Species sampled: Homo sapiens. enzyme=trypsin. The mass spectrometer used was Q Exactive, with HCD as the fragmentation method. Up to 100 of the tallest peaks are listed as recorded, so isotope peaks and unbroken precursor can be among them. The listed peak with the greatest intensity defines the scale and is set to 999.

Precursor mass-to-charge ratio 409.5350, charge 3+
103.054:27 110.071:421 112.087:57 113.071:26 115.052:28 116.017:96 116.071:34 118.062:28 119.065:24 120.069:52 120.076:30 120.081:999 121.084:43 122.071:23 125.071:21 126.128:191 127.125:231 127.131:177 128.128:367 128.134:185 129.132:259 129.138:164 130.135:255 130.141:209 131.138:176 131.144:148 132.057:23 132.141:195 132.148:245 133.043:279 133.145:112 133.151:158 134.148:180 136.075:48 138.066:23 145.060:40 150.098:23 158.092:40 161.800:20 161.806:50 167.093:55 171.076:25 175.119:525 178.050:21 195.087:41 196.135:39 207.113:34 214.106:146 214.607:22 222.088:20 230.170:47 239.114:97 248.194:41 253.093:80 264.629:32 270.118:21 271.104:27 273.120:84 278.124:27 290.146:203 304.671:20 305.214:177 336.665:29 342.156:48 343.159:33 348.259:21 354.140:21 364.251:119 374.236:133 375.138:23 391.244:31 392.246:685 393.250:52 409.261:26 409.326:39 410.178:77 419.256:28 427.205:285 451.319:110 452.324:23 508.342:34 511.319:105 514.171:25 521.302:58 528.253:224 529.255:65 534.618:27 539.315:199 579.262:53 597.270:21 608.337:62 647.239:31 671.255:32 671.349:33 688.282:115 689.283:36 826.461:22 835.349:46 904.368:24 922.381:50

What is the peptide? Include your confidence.
[TMTpro]-SFC[Carbamidomethyl]THDR, probability 0.99

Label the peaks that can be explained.
175.12 [y1], 290.15 [y2], 427.21 [y3], 214.11 [y3^2], 528.25 [y4], 264.63 [y4^2], 688.28 [y5], 835.35 [y6], 392.25 [b1], 539.32 [b2], 158.09 [y1-NH3], 273.12 [y2-NH3], 671.26 [y5-NH3], 521.30 [b2-H2O], 364.25 [a1], 511.32 [a2], 671.35 [a3], 239.11 [int(TH)], 253.09 [int(HD)], 354.14 [int(THD)], 514.17 [int(C[Carbamidomethyl]THD)], 110.07 [imm(H)], 112.09 [imm(R-NH3)], 120.08 [imm(F)], 133.04 [imm(C(cam))], 305.21 [tag ion], 126.13 [tag reporter], 127.13 [tag reporter], 127.13 [tag reporter], 128.13 [tag reporter], 128.13 [tag reporter], 129.13 [tag reporter], 129.14 [tag reporter], 130.14 [tag reporter], 130.14 [tag reporter], 131.14 [tag reporter], 131.14 [tag reporter], 132.14 [tag reporter], 132.15 [tag reporter], 133.15 [tag reporter], 133.15 [tag reporter], 134.15 [tag reporter], 121.08 [imm(F) isotope], 214.61 [y3^2 isotope], 393.25 [b1 isotope], 529.26 [y4 isotope], 689.28 [y5 isotope]

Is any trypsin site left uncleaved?
It has none.